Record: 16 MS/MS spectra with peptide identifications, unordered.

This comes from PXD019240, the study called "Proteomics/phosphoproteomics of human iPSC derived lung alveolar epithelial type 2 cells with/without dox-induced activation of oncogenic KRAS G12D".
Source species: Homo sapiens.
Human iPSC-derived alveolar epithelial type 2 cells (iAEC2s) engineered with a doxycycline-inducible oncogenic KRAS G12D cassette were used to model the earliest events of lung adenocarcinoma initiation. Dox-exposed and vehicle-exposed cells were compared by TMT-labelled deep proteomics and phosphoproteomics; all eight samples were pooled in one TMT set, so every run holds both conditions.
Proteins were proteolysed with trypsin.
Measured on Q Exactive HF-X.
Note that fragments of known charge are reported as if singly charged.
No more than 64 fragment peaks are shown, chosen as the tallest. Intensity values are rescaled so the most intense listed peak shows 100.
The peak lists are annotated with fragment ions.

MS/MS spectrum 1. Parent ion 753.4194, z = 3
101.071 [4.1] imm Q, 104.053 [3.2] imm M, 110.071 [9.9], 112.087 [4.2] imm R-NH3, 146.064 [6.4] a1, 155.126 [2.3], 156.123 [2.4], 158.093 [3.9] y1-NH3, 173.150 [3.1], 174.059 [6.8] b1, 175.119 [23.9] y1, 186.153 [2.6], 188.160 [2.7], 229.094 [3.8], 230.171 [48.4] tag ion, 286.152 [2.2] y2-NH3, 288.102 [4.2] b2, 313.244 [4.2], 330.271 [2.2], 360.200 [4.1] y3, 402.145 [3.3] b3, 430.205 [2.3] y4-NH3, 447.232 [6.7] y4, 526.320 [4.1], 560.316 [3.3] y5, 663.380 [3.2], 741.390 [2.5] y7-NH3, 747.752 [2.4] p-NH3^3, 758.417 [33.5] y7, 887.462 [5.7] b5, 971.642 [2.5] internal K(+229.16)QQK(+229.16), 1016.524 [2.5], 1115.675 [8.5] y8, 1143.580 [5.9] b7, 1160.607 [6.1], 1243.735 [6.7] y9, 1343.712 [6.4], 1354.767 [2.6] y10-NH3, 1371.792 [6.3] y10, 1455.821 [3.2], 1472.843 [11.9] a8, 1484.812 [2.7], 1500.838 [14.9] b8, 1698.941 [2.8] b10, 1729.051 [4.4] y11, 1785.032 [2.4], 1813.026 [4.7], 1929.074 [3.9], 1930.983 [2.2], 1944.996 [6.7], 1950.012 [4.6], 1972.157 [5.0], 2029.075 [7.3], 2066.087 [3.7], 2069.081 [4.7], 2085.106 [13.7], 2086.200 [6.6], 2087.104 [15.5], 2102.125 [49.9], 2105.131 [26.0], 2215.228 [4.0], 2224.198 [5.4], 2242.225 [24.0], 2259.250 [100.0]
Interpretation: (+42.01)-MNNQK(+229.16)QQK(+229.16)PTLSGQR
ID confidence: firm, 99%

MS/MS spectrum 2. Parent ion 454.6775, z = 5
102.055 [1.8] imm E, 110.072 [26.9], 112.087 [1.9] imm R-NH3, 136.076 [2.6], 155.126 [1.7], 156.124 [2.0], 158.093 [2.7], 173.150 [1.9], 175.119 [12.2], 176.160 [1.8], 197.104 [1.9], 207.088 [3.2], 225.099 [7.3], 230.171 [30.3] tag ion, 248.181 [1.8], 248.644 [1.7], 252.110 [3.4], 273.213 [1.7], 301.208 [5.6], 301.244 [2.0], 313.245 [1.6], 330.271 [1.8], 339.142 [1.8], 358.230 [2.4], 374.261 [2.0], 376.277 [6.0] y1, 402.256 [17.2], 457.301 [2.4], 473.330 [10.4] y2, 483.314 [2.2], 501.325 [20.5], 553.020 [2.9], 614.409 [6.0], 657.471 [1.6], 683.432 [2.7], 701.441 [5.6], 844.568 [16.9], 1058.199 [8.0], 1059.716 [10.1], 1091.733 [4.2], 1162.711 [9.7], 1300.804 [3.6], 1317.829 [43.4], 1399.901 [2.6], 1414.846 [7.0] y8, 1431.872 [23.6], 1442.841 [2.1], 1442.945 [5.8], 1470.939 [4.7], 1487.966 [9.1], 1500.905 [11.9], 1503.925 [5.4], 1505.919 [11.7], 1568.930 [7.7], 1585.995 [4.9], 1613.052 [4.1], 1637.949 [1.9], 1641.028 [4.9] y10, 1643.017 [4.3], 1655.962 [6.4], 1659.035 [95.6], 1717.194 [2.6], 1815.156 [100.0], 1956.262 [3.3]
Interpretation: (+229.16)-RAGDLLEDSPK(+229.16)RPK(+229.16)
ID confidence: good, 90%

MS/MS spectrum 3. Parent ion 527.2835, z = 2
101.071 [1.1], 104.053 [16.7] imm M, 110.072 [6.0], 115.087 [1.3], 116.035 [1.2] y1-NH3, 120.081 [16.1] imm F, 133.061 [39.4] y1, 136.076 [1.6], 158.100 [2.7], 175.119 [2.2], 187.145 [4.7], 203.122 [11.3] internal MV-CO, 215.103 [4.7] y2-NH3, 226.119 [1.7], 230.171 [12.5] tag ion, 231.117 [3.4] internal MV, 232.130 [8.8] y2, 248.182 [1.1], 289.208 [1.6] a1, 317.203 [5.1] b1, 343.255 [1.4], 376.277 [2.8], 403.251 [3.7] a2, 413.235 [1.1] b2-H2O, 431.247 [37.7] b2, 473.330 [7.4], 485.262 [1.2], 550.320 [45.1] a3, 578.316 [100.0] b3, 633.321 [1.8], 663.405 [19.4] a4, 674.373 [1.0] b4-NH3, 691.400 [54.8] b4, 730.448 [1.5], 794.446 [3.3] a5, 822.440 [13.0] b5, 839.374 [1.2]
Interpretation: (+229.16)-SNFIMVN
ID confidence: firm, 99%

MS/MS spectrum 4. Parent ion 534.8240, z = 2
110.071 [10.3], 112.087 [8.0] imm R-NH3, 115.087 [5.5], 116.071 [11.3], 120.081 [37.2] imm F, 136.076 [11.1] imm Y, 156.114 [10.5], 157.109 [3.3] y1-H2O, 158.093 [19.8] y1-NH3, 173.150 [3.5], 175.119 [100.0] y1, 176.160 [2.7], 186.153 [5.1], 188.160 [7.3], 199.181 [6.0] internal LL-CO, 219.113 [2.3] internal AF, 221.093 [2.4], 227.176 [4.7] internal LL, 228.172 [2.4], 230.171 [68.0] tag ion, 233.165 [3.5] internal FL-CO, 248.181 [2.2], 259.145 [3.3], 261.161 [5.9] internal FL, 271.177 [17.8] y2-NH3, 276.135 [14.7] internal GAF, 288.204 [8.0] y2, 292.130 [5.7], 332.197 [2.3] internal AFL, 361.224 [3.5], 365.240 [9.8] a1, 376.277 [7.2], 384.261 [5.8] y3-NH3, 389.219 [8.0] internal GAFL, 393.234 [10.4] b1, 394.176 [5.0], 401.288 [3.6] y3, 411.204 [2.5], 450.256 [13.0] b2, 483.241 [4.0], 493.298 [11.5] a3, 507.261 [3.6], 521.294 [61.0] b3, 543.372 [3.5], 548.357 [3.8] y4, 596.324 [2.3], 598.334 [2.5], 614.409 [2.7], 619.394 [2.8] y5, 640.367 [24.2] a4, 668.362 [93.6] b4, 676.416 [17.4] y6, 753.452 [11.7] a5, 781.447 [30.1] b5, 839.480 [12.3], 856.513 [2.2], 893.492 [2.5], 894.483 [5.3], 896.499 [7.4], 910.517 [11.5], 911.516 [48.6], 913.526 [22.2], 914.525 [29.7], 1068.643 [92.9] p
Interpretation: (+229.16)-YGAFLLR
ID confidence: firm, 99%

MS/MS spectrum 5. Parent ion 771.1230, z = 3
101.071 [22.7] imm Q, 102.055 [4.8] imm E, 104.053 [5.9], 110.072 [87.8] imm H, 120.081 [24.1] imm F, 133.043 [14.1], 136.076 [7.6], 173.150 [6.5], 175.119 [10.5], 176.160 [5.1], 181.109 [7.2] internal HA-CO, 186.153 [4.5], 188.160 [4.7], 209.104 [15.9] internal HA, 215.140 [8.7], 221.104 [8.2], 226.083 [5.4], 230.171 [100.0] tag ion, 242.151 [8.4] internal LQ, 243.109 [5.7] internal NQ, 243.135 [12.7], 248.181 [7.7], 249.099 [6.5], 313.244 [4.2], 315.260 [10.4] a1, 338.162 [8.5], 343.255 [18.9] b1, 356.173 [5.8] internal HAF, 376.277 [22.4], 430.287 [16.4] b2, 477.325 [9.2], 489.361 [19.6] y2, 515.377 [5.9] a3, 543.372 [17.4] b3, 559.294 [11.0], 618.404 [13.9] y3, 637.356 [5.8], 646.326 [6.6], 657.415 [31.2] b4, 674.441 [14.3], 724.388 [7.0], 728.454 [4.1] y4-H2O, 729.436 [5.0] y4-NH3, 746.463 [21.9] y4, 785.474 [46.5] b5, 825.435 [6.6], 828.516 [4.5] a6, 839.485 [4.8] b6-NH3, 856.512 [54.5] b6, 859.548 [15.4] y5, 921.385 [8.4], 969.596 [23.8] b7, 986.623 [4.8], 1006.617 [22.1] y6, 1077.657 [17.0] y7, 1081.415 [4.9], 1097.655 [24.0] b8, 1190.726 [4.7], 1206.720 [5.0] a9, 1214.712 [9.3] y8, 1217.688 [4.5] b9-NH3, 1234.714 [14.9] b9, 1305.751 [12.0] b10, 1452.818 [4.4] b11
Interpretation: (+229.16)-ISINQALQHAFIQEK(+229.16)I
ID confidence: firm, 99%

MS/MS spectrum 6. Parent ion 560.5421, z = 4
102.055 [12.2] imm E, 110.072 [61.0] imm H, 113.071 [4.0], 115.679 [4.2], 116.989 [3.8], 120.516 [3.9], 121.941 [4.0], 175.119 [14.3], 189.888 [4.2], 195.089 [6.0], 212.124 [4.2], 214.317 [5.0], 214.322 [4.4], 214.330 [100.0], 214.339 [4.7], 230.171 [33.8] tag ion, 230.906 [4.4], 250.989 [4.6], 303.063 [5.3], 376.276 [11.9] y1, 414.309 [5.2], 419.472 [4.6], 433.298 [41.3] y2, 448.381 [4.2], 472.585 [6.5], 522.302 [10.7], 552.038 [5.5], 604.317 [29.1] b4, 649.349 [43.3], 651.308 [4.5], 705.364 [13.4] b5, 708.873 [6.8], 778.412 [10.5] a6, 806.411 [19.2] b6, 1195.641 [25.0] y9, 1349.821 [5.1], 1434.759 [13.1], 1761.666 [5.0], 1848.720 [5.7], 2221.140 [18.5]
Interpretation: (+229.16)-TSGETTHTHREPAGDGK(+229.16)
ID confidence: good, 90%

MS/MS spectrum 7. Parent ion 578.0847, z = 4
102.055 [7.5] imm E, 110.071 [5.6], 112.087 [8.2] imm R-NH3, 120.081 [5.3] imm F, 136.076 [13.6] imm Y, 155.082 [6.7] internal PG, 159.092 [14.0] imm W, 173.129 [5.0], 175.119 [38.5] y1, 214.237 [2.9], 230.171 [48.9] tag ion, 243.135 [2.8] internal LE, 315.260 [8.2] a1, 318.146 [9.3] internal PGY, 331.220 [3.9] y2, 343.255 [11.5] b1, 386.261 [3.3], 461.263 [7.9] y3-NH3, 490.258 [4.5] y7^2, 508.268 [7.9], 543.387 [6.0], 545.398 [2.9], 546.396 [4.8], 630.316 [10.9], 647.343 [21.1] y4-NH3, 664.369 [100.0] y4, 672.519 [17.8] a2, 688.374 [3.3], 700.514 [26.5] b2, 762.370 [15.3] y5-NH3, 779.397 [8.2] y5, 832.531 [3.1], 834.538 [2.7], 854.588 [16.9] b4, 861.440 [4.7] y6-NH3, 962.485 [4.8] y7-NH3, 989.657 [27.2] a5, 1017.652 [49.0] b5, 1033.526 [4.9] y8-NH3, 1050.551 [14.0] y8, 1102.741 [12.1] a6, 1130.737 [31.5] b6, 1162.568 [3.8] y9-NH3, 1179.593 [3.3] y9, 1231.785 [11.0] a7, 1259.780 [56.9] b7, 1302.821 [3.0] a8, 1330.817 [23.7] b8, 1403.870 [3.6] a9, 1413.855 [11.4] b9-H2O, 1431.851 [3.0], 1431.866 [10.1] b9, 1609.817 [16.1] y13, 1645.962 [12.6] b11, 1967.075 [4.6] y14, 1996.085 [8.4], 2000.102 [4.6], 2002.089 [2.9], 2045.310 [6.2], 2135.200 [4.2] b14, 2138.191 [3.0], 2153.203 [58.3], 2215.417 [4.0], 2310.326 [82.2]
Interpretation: (+229.16)-LK(+229.16)PGYLEATVDWFRR
ID confidence: firm, 99%

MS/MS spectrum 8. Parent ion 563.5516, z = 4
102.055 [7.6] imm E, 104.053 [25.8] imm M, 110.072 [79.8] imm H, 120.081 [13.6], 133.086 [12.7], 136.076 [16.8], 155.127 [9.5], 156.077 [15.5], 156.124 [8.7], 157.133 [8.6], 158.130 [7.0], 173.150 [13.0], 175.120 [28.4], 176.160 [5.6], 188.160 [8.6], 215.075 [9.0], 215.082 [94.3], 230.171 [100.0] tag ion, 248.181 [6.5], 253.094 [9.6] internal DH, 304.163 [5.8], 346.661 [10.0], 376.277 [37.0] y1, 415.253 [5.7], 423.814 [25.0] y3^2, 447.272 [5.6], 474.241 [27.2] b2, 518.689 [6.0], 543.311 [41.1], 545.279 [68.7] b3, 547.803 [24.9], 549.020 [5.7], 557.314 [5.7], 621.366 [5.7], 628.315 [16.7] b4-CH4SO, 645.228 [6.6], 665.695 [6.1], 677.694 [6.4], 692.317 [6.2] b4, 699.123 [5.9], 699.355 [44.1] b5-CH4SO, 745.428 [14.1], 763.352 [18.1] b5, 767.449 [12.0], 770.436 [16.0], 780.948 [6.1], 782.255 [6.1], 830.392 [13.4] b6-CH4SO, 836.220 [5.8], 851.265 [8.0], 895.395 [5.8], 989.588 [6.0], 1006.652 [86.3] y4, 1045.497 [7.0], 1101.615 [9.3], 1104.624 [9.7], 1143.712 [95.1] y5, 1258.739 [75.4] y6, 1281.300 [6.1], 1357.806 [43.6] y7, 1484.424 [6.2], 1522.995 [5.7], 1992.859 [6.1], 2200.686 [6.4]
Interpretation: (+229.16)-EDAM(+15.99)AMVDHC(+57.02)LK(+229.16)K(+229.16)
ID confidence: firm, 99%

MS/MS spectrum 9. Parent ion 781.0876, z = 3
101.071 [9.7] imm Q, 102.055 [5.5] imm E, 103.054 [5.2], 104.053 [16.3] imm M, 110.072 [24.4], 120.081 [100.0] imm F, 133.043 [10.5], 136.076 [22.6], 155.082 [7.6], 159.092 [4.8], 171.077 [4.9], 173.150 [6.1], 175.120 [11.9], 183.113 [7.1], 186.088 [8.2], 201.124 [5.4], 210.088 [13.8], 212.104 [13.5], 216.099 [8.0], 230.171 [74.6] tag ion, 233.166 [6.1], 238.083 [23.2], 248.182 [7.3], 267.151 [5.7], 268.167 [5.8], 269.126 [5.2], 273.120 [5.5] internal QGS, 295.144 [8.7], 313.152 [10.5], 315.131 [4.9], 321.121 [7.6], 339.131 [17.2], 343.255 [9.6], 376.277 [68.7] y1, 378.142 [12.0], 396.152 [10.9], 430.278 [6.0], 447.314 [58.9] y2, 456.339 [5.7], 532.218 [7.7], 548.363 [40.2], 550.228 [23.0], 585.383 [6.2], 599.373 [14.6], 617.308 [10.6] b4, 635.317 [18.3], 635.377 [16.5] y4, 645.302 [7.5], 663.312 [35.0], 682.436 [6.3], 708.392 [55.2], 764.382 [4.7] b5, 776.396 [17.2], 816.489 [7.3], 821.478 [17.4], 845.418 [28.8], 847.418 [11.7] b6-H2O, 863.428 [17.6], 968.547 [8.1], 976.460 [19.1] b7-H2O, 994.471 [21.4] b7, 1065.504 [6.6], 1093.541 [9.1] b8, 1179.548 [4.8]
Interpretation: (+229.16)-DQGSFTEVVSISNLGMAK(+229.16)
ID confidence: good, 90%

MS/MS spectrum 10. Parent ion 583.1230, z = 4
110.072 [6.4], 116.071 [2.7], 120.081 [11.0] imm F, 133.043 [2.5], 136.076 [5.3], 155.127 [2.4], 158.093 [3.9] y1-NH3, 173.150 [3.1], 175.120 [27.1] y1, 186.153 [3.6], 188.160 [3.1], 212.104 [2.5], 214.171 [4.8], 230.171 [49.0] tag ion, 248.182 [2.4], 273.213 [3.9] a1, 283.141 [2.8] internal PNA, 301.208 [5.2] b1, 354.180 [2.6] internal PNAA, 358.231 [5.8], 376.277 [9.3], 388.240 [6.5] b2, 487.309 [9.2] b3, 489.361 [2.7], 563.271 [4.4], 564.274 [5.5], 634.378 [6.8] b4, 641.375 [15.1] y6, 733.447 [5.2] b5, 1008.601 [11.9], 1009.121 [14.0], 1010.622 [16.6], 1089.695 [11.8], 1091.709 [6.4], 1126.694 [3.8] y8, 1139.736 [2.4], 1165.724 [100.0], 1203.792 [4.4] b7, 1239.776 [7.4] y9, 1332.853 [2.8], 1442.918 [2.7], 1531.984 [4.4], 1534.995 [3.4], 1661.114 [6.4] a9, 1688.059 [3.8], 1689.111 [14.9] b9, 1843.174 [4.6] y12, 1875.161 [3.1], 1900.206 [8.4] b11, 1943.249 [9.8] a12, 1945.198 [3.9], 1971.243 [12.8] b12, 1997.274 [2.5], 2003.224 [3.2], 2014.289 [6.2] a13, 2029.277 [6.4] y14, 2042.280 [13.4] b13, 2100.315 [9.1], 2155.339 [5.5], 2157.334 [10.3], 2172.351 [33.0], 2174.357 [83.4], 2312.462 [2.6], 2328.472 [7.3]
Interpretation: (+229.16)-ASVFVK(+229.16)LQK(+229.16)PNAAIR
ID confidence: firm, 99%

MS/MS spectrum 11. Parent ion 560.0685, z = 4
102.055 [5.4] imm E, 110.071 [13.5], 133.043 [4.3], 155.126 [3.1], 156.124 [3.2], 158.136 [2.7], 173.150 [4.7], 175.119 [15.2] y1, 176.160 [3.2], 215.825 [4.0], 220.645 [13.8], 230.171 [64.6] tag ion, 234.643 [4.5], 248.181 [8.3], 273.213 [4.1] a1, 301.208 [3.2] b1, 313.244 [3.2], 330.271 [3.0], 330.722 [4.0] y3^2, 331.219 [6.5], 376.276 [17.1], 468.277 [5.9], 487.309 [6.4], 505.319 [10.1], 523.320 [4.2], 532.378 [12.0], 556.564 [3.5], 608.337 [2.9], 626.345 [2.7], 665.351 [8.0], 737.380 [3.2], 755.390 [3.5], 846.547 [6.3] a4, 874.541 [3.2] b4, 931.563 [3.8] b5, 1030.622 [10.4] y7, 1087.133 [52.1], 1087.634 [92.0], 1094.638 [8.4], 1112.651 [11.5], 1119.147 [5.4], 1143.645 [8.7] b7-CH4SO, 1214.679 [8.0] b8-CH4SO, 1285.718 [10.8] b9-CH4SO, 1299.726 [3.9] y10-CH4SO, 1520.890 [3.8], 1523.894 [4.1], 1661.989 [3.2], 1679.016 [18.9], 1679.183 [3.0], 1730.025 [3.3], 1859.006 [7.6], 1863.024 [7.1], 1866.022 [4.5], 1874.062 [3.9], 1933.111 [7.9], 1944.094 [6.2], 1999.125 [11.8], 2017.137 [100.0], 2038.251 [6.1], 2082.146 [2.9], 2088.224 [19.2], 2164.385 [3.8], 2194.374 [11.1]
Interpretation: (+229.16)-ASK(+229.16)EGM(+15.99)EAAVEK(+229.16)QR
ID confidence: good, 90%

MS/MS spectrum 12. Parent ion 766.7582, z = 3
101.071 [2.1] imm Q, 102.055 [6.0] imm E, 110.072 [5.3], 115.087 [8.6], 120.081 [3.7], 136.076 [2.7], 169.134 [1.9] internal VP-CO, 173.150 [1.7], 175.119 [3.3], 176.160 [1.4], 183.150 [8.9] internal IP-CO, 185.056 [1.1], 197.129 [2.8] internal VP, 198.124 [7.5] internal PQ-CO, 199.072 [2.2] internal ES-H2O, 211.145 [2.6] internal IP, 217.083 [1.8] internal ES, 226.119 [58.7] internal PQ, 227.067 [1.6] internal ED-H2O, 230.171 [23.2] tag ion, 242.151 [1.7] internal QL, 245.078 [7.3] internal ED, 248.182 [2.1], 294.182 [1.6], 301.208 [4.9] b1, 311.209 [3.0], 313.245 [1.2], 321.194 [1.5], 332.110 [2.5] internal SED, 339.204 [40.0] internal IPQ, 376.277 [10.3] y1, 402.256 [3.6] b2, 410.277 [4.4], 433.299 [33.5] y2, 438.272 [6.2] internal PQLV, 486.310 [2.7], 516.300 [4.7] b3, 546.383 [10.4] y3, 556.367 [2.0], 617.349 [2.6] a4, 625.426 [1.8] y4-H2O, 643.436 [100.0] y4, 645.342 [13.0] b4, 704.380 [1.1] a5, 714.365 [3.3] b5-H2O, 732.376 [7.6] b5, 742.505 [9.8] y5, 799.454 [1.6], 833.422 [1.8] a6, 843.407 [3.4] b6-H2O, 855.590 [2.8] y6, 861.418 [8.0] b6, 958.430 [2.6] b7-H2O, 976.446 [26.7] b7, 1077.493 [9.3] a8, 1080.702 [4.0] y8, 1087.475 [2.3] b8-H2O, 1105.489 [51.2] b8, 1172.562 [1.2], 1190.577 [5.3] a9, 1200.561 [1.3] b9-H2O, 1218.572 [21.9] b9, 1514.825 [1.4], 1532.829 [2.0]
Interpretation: (+229.16)-ATNESEDEIPQLVPIGK(+229.16)
ID confidence: firm, 99%

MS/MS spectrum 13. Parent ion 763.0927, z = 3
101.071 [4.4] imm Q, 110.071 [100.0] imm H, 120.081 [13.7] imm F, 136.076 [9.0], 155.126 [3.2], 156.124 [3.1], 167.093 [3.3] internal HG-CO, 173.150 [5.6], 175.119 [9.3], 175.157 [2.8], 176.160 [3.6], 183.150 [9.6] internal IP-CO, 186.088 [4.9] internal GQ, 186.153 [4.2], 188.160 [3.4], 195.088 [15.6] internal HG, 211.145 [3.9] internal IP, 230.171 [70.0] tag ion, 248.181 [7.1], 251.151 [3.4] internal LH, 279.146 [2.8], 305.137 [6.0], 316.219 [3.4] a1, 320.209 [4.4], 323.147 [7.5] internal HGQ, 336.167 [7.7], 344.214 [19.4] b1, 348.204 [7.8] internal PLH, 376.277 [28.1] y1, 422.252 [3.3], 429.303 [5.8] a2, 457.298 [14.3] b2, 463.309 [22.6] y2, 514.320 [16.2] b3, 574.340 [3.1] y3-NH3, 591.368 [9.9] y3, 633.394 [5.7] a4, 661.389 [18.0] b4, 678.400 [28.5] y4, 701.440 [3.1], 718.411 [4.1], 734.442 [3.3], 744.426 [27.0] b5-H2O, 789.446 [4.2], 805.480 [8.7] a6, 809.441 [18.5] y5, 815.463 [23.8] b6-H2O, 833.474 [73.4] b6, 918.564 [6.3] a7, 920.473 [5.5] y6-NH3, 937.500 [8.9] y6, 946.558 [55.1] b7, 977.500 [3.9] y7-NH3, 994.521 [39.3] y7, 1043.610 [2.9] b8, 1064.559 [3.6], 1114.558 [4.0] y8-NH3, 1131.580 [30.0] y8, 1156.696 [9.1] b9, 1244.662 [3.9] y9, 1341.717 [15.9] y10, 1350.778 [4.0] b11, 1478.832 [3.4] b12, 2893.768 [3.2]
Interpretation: (+229.16)-NLGFTAIPLHGQMSQSK(+229.16)
ID confidence: firm, 99%

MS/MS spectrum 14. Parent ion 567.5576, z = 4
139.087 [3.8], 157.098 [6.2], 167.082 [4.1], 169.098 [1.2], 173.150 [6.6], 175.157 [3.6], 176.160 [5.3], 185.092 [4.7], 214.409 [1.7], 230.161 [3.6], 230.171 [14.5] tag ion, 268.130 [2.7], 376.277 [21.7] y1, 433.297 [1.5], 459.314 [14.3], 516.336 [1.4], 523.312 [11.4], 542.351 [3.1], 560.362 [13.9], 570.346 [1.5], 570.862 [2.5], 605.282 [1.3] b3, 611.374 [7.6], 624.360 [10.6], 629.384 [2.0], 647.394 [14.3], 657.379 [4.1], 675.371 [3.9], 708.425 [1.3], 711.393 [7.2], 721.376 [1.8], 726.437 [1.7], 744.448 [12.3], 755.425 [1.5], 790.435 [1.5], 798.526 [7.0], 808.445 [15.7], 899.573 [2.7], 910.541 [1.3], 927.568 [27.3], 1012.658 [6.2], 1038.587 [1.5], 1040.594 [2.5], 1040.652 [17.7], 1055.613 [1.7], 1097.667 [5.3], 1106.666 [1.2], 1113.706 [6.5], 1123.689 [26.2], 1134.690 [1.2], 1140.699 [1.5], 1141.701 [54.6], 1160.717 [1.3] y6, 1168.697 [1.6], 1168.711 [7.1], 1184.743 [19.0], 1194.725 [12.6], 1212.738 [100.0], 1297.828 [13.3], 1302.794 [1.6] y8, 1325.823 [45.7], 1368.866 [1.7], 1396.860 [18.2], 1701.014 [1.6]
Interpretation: (+229.16)-EMDQTMAANAQK(+229.16)NK(+229.16)
ID confidence: good, 90%

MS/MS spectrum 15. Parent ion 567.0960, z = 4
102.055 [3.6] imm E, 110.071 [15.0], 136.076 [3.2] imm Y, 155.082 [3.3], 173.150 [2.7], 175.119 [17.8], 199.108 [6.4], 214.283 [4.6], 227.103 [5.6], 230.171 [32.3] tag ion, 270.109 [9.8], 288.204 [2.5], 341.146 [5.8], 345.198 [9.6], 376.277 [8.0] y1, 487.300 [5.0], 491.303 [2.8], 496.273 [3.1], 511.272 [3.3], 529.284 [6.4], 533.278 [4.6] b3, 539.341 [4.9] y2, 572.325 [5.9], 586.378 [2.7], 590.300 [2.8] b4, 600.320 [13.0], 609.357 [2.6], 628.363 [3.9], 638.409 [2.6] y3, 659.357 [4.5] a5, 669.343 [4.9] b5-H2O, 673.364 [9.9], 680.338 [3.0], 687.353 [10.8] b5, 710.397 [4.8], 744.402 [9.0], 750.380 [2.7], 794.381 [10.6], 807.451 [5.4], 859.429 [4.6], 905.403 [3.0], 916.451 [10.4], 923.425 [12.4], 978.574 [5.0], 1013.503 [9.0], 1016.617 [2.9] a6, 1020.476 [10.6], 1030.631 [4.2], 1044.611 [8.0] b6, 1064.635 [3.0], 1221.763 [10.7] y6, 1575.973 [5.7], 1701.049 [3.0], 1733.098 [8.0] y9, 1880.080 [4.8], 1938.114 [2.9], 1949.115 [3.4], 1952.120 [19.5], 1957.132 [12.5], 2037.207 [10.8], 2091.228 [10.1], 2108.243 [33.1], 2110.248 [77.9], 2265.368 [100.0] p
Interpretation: (+229.16)-SSEGPK(+229.16)PEK(+229.16)VYK(+229.16)
ID confidence: good, 90%

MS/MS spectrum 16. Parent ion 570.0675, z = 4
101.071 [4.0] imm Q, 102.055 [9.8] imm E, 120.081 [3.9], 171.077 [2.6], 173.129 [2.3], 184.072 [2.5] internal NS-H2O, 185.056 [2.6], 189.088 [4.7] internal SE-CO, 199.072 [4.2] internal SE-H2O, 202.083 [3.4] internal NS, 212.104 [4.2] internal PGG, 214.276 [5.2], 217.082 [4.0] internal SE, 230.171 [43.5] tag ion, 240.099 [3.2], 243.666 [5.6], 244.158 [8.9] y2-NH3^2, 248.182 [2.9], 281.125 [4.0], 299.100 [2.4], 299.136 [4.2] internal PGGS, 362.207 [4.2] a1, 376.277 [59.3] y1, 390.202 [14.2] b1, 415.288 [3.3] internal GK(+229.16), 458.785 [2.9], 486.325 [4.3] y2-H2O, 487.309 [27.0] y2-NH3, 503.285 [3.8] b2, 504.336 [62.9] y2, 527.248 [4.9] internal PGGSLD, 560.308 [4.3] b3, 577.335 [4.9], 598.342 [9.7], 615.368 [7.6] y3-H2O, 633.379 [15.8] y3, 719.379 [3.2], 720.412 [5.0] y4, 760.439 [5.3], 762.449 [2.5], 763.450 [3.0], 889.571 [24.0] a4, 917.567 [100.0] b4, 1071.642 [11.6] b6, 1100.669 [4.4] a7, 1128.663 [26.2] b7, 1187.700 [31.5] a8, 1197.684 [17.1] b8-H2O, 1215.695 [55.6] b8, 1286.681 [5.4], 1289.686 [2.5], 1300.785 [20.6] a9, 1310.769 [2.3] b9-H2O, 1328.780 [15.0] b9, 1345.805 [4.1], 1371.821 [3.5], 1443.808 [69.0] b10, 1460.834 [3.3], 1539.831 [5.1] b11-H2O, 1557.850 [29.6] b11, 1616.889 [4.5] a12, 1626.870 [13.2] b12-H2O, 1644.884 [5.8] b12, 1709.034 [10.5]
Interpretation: (+229.16)-C(+57.02)IGK(+229.16)PGGSLDNSEQK(+229.16)
ID confidence: firm, 99%